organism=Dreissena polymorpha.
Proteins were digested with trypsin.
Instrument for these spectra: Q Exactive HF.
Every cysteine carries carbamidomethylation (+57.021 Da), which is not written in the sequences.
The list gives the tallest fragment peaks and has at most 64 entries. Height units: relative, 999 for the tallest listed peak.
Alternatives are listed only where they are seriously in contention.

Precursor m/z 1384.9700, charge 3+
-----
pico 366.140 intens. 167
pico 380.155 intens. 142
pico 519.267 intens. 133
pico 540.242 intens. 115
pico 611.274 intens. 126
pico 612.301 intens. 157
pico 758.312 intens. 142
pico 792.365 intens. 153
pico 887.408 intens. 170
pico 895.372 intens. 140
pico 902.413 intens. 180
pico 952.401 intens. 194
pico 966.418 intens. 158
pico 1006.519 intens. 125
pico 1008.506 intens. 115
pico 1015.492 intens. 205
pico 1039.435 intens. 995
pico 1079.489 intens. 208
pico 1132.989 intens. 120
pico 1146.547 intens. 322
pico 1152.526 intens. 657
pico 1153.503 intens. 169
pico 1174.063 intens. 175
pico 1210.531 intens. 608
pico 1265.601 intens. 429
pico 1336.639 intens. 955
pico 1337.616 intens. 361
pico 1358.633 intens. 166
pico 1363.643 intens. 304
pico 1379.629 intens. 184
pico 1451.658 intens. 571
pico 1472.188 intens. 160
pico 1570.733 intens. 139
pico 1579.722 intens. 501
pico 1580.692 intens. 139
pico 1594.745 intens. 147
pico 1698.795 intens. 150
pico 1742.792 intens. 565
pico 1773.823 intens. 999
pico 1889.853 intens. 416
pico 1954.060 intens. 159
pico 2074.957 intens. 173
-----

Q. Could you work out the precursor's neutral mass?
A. 4151.888 Da, from (m/z − 1.00728) × 3.

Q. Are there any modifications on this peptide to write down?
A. Yes, the peptide is modified: oxidation on M7.

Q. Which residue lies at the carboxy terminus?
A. Arginine, R.

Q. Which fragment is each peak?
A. 519.27 -> y4, 792.37 -> y7, 952.40 -> y8, 1039.44 -> y9, 1152.53 -> y10, 1265.60 -> y11, 1336.64 -> y12, 1451.66 -> y13, 1579.72 -> y14, 1742.79 -> y15, 1889.85 -> y16, 2074.96 -> y18, 1472.19 -> y26(2+), 540.24 -> b5, 611.27 -> b6, 758.31 -> b7, 895.37 -> b8, 966.42 -> b9, 1079.49 -> b10, 1210.53 -> b11, 1379.63 -> y24-17(2+), 1015.49 -> b10-64, 902.41 -> b17-18(2+), 1363.64 -> p-64(3+), 612.30 -> int(PAKDAE)

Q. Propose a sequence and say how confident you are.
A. HSSVEAM[+15.9949]HAIMPAKDAEKENAFYQDALLSCGSEACLR - confident

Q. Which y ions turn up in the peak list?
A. y4, y7, y8, y9, y10, y11, y12, y13, y14, y15, y16, y18 and y26.

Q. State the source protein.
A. Vitellogenin domain-containing protein (DPMN_192633, A0A9D4BFA6), residues 372 to 408.